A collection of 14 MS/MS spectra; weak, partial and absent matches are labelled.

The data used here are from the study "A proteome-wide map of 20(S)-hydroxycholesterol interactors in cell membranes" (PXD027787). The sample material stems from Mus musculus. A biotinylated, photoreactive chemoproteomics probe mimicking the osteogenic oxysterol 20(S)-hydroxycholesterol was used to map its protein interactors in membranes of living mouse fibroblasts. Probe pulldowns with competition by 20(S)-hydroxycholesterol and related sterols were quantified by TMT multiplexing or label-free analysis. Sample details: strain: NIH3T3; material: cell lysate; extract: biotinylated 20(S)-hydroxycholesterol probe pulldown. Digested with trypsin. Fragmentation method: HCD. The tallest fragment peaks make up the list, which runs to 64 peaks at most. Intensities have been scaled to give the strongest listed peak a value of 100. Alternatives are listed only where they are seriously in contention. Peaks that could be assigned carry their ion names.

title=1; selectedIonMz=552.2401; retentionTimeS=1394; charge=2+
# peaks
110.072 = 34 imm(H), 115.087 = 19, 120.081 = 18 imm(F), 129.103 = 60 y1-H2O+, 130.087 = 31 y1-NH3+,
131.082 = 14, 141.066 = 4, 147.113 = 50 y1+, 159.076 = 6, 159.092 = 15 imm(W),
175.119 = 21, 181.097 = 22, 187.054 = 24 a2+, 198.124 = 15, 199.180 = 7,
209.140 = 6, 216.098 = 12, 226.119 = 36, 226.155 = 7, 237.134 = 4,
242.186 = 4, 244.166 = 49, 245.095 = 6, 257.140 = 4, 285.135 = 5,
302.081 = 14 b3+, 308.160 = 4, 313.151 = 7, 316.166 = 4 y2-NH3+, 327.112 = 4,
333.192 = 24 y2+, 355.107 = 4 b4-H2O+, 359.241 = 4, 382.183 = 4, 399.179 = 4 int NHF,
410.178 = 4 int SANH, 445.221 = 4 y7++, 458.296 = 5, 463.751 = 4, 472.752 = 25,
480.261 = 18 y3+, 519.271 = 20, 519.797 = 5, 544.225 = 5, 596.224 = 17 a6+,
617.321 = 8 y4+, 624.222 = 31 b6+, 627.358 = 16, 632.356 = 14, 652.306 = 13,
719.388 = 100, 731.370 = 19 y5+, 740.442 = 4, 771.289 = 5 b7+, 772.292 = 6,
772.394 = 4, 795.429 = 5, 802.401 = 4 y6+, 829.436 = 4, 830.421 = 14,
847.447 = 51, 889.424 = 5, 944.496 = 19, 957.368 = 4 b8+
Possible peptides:
* C[Pyro-carbamidomethyl]ASANHFWK - favoured

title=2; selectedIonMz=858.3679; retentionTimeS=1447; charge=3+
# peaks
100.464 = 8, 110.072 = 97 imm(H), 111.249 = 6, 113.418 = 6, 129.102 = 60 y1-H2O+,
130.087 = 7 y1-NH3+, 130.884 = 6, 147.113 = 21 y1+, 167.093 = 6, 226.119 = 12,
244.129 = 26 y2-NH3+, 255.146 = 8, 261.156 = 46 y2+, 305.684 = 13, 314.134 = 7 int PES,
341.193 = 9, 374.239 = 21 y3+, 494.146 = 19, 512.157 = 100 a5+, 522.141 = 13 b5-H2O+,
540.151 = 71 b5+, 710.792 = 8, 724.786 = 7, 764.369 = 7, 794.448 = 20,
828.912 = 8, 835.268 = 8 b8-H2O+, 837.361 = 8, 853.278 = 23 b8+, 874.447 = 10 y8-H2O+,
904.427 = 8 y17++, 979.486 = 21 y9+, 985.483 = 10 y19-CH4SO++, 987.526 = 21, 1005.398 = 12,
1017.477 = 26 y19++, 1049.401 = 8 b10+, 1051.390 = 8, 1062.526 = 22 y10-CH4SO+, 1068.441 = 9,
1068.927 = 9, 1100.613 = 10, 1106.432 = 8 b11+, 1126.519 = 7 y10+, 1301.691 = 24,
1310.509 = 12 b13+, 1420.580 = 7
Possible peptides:
* C[Pyro-carbamidomethyl]GDSHPESPVGFGHM[Oxidation]STTGC[Carbamidomethyl]VLNK - outside chance

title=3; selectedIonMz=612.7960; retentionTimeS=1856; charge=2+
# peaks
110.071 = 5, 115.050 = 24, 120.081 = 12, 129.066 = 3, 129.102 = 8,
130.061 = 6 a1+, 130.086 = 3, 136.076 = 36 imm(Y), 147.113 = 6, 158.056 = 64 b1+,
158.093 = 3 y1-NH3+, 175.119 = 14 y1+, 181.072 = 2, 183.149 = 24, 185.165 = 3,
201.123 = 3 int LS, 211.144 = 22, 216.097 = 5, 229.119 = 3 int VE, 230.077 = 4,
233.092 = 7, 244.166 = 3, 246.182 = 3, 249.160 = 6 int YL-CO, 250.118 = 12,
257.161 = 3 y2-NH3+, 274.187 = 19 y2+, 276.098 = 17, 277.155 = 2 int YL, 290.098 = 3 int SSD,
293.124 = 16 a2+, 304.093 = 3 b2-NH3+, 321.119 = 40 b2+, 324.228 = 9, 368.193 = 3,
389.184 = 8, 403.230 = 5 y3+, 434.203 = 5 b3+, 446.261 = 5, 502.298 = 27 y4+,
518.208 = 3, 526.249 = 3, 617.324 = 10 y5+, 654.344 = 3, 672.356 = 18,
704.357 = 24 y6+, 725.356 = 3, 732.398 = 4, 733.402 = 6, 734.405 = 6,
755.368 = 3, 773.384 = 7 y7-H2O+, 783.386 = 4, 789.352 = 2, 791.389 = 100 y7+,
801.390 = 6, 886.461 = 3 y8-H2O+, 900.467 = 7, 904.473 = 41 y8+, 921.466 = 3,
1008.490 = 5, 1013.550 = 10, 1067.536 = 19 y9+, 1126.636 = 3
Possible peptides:
* [Carbamyl]-NYLSSDVEVR - probable

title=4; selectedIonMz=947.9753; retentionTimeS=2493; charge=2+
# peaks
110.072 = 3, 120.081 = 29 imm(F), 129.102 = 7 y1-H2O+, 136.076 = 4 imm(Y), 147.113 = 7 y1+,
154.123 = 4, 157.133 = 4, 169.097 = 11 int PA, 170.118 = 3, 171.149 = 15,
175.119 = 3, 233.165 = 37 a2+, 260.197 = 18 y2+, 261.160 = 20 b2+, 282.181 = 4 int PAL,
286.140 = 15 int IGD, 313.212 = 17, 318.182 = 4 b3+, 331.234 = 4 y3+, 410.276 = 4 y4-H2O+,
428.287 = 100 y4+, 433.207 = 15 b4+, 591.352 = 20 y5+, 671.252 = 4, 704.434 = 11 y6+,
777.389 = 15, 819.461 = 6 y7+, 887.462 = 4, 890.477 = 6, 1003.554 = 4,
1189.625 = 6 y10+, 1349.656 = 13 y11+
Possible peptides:
* FIGDLC[Carbamidomethyl]NQQDLYPALK - secure

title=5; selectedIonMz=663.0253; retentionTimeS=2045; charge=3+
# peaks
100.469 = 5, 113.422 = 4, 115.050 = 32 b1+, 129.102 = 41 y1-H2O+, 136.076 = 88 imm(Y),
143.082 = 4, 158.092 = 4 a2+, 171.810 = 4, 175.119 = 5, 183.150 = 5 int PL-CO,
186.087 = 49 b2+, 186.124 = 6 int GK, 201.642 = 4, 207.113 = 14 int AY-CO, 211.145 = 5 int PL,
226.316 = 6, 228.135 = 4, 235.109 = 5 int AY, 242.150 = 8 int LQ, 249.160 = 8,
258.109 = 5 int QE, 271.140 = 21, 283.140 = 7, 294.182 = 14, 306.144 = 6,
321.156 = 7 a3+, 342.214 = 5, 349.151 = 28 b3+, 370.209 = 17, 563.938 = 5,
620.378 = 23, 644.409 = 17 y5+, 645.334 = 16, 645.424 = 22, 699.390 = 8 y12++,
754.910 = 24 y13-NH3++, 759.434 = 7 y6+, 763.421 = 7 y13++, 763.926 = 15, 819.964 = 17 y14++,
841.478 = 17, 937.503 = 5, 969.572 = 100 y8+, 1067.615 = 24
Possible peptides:
* [Carbamyl]-AAYLQENGKPLDEVLRK - probable

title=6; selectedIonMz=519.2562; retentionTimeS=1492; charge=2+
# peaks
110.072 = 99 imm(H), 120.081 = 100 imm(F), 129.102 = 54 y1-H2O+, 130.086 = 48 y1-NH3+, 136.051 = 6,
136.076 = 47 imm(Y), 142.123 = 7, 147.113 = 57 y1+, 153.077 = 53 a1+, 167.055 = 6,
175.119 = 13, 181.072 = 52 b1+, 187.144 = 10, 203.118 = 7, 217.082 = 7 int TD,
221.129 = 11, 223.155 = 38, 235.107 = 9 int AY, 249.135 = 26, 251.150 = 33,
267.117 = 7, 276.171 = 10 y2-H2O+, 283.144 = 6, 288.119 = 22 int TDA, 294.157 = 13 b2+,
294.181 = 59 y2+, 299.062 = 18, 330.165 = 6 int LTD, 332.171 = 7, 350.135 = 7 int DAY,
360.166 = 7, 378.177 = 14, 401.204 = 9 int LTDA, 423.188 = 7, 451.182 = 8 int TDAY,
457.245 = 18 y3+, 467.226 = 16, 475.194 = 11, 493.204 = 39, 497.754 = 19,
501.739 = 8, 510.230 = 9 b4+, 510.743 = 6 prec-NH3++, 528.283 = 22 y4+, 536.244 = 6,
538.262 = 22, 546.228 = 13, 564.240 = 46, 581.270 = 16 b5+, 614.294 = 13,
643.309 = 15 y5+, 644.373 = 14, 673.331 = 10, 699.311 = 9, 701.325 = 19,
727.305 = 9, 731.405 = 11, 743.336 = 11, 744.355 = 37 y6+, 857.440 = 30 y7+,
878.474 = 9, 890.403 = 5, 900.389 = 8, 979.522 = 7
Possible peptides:
* [Carbamyl]-HLTDAYFK - probable

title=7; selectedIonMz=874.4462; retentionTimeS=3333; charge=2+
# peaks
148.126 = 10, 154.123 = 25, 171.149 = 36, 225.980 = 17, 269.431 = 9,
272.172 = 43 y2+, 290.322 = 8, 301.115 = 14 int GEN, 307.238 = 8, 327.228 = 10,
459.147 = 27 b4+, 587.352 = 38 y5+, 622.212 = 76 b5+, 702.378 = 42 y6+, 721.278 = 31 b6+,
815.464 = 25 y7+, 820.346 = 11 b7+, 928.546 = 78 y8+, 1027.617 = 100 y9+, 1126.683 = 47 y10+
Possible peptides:
* [Carbamyl]-DGENYVVLLDTTLPR - favoured

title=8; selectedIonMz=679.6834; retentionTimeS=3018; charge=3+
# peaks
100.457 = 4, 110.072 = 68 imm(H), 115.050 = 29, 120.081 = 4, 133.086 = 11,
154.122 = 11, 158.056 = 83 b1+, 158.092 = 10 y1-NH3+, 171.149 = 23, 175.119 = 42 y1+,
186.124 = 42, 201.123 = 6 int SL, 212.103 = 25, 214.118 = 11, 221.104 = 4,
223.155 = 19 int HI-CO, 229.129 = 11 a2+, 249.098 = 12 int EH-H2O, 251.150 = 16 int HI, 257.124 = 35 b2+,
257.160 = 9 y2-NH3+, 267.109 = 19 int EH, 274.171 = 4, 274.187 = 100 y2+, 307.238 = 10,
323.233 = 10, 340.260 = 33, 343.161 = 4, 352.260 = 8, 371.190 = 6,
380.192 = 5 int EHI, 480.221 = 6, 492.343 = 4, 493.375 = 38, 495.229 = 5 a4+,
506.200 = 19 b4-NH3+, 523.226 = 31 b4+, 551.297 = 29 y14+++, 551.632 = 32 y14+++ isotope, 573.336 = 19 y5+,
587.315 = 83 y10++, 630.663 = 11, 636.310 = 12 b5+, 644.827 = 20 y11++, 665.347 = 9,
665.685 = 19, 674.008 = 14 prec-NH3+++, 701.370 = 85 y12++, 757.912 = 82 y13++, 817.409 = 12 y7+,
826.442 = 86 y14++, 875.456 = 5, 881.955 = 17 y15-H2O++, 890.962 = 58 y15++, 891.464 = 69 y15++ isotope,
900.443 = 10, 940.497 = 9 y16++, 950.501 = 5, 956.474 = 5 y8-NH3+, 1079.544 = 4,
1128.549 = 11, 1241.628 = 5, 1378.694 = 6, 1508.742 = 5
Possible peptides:
* [Carbamyl]-NVEHIIDSLRDEGIEVR - probable

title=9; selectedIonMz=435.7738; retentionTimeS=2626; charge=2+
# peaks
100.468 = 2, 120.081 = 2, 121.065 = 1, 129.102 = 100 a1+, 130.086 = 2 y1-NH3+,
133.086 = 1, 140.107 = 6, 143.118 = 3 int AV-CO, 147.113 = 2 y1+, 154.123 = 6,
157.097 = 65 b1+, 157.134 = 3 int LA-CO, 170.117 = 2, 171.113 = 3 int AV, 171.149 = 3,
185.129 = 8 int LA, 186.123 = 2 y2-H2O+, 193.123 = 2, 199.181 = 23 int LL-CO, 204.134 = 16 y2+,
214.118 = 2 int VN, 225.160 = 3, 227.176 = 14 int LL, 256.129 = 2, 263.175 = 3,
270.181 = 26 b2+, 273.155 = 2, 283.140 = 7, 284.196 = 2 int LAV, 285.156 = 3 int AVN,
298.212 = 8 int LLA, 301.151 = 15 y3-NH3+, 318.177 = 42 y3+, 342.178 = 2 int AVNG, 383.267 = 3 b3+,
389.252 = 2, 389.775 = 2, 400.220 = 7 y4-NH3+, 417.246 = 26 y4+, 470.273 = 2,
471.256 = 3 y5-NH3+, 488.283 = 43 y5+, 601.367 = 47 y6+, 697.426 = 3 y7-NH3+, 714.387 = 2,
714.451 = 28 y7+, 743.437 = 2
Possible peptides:
* [Carbamyl]-ILLAVNGK - probable

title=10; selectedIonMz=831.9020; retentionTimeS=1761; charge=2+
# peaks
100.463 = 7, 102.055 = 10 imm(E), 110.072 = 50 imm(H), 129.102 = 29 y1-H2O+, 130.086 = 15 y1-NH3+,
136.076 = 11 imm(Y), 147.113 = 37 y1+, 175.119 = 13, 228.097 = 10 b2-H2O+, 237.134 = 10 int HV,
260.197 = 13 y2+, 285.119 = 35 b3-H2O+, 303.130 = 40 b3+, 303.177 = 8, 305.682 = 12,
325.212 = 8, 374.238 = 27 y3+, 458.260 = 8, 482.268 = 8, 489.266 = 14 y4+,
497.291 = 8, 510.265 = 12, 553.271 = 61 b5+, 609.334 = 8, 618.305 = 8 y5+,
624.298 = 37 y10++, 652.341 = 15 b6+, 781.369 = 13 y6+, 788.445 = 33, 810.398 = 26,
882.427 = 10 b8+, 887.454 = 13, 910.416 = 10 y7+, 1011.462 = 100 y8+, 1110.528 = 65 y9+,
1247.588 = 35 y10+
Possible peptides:
* [Carbamyl]-TTGLHVTEYEDNLK - probable

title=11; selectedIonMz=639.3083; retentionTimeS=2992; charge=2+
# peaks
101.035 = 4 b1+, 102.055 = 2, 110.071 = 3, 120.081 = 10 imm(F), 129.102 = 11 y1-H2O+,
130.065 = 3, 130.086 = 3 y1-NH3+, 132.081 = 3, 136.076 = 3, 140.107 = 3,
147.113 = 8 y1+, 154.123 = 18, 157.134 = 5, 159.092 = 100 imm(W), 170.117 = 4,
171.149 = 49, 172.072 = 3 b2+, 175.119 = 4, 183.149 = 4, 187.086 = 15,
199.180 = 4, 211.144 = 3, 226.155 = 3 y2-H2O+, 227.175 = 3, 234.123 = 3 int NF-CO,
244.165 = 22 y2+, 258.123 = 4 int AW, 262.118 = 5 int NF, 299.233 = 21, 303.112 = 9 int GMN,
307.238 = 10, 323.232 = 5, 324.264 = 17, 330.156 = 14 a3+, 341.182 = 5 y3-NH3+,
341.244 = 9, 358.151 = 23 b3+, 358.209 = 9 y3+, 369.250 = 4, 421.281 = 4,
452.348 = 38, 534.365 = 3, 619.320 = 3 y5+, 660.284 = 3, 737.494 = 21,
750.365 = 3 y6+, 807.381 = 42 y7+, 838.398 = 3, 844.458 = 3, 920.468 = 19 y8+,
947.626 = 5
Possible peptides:
* [Carbamyl]-GAWLGMNFNPK - probable

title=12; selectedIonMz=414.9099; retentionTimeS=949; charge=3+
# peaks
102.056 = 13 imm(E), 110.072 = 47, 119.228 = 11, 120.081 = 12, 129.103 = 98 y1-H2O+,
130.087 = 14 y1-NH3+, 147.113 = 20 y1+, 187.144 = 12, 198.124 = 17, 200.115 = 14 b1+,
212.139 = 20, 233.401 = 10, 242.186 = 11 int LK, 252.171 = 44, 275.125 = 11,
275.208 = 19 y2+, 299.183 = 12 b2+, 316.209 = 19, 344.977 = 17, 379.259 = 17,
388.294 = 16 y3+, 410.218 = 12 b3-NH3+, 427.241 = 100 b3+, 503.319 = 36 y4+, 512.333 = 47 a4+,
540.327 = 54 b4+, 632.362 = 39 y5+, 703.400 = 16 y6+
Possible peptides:
* [Carbamyl]-RVQLAEDLKK - probable

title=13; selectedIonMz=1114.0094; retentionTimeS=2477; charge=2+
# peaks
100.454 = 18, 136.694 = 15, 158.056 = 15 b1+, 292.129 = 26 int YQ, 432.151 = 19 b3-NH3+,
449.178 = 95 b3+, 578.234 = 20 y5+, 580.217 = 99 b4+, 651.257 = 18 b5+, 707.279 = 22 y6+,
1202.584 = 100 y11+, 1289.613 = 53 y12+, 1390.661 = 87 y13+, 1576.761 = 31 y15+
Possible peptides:
* [Carbamyl]-NYQMASVTSPSLVVEC[Carbamidomethyl]GGER - uncertain

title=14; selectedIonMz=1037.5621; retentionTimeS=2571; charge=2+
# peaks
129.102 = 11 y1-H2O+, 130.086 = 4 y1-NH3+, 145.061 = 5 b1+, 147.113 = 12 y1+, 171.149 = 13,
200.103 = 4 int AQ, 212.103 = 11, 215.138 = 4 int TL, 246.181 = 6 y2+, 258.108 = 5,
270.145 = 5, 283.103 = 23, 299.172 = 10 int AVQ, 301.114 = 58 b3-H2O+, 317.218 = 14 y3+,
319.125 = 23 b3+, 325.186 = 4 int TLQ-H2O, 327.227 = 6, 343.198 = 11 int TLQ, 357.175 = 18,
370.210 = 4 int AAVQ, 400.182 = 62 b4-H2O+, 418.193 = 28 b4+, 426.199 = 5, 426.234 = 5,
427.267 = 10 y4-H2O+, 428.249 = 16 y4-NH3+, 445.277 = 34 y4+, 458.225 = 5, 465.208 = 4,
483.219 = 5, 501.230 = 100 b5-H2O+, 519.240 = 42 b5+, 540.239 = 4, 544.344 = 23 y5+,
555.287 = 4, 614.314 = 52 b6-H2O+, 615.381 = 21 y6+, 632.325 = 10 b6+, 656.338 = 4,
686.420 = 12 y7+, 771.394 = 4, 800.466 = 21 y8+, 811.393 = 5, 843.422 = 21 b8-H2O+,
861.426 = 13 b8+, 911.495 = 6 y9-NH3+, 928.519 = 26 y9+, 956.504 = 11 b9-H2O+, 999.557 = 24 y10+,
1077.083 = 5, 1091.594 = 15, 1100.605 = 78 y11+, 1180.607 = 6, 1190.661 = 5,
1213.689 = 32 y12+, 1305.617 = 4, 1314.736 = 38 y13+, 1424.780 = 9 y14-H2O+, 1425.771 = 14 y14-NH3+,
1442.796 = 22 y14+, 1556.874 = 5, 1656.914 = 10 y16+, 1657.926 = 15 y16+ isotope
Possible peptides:
* [Carbamyl]-TSSVTLQTITAQNAAVQAVK - probable